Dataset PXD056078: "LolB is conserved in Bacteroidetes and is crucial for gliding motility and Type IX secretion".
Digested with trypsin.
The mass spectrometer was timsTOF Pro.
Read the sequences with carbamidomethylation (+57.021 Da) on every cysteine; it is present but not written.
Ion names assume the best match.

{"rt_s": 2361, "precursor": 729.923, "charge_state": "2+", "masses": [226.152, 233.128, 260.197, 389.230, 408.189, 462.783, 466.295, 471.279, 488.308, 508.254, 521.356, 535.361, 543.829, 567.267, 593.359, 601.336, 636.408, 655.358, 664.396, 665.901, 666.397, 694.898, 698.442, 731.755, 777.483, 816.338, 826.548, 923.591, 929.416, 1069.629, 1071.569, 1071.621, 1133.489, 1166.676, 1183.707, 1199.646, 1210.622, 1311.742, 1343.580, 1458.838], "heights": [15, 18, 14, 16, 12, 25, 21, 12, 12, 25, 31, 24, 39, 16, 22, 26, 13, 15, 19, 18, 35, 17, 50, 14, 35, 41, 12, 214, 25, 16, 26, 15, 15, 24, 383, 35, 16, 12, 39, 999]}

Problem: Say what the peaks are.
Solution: 260.197 y2, 408.189 internal FPY, 471.279 y4-NH3, 488.308 y4, 535.361 internal PKPLV, 543.829 y9++, 698.442 y6, 826.548 y7, 923.591 y8, 1069.629 y9-NH3, 1166.676 y10-NH3, 1183.707 y10, 1199.646 b11, 1458.838 precursor

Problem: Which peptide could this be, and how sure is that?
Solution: AGFPYPKPLVEIK [very high]